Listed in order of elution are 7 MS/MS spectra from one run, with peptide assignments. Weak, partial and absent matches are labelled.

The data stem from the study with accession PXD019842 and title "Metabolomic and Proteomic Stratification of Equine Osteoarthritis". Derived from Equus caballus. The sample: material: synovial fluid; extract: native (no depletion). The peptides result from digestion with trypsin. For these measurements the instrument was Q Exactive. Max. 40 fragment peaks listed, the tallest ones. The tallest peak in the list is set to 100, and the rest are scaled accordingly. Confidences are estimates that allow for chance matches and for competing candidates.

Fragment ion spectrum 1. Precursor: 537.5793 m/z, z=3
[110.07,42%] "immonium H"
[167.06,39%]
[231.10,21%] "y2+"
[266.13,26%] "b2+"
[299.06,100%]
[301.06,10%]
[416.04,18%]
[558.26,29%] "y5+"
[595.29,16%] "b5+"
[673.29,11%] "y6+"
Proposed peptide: HQTVEQNTDGRNPD
Chance of being right: 0.90
Share of listed intensity explained: 46%
Cleavages seen: 5 of 13
Measured neutral mass: 1609.716 Da

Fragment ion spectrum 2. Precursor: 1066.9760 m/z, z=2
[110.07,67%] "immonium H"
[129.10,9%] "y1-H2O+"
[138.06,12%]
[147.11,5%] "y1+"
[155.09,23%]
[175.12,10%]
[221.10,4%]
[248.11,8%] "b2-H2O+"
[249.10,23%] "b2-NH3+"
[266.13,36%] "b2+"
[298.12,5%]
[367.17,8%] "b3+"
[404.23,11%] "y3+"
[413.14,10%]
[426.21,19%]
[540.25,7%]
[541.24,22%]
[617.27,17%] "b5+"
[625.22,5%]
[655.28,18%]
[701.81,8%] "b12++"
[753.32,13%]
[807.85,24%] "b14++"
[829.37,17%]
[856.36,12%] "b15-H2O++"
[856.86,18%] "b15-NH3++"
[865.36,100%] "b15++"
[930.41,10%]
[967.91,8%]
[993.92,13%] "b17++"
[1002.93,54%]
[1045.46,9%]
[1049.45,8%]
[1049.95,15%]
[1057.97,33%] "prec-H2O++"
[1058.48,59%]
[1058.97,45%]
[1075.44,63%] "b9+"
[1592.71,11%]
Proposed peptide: HQTVEQNTDGRNPDDWAK with a sodium ion in place of a proton (+21.982 Da) (unlocalised)
Chance of being right: 0.40
Measured neutral mass: 2131.937 Da

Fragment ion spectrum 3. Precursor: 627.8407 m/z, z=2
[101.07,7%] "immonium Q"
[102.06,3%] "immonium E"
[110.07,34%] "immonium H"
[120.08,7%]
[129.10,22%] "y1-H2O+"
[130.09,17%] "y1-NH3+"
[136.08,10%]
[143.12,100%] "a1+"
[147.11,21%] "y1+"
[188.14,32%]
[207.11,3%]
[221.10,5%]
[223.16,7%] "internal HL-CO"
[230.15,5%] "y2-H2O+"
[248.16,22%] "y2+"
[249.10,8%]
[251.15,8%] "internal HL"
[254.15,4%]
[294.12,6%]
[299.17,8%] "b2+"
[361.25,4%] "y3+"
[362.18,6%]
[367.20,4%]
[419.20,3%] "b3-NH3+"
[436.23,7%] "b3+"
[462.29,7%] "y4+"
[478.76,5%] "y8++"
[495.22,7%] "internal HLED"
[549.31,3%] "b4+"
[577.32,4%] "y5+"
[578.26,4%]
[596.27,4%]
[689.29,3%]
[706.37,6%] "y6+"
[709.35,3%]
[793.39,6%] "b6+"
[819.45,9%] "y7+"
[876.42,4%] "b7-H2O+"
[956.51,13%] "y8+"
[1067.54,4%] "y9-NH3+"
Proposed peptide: [Carbamidomethyl]-LQHLEDTLTK
Chance of being right: 0.70
Measured neutral mass: 1253.667 Da

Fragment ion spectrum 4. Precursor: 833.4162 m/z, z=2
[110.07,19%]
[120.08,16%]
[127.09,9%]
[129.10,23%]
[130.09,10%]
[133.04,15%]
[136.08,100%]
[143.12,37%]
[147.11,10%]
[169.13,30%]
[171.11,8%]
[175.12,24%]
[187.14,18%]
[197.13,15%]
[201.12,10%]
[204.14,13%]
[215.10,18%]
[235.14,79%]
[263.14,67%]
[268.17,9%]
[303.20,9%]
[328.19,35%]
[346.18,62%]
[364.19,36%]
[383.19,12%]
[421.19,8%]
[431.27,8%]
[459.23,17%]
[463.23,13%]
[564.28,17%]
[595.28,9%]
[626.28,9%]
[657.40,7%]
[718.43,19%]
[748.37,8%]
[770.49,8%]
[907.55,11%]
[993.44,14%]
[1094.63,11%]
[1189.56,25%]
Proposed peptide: no reliable match
Measured neutral mass: 1664.818 Da

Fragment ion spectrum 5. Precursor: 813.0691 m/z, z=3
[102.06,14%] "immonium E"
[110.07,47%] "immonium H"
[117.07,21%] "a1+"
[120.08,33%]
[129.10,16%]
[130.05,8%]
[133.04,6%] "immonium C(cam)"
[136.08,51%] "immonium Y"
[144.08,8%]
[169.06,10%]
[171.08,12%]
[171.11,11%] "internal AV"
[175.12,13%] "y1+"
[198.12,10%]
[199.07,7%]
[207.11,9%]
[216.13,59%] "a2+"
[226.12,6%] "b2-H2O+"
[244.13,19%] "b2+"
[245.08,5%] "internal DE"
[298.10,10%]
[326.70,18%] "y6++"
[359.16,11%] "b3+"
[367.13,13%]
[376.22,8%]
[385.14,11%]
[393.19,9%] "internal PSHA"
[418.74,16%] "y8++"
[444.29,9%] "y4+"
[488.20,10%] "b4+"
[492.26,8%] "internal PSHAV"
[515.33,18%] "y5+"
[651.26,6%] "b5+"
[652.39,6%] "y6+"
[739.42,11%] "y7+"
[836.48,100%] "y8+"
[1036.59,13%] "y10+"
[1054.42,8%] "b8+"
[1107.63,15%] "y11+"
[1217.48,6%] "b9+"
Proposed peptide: [Carbamidomethyl]-SVDEYKDC[Carbamidomethyl]YLASIPSHAVVAR
Chance of being right: 0.70
Measured neutral mass: 2436.185 Da

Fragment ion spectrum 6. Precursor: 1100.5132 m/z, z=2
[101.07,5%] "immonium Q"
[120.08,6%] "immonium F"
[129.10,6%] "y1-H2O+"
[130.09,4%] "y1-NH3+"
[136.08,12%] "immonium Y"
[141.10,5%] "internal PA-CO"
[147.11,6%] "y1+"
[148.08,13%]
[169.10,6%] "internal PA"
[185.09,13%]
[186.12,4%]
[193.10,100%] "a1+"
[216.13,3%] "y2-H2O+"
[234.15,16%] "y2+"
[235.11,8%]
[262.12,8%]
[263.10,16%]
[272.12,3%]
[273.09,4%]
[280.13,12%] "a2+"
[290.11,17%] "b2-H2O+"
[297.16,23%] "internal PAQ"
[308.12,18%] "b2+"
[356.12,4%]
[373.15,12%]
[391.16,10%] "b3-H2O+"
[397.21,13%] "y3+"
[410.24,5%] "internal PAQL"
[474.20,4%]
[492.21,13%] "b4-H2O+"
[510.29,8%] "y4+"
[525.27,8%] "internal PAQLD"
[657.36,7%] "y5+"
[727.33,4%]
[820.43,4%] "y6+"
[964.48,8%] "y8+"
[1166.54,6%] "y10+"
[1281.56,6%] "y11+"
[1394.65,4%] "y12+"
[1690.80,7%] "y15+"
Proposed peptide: [Carbamidomethyl]-YSTTPAQLDSDGSYFLYSK
Chance of being right: 0.65
Measured neutral mass: 2199.012 Da

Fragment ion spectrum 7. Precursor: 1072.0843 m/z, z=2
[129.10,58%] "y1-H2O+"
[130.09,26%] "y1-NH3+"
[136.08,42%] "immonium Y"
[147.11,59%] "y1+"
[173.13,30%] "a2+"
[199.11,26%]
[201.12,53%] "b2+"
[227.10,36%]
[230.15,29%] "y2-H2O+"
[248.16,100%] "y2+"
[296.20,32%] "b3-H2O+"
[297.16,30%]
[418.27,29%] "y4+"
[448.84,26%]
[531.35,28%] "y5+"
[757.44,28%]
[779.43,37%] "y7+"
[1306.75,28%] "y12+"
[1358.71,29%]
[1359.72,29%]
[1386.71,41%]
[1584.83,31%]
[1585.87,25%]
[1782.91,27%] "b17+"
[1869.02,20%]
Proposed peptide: LSISGTYDLTSILPELGITK with a sodium ion in place of a proton (+21.982 Da) (unlocalised)
Chance of being right: 0.40
Measured neutral mass: 2142.154 Da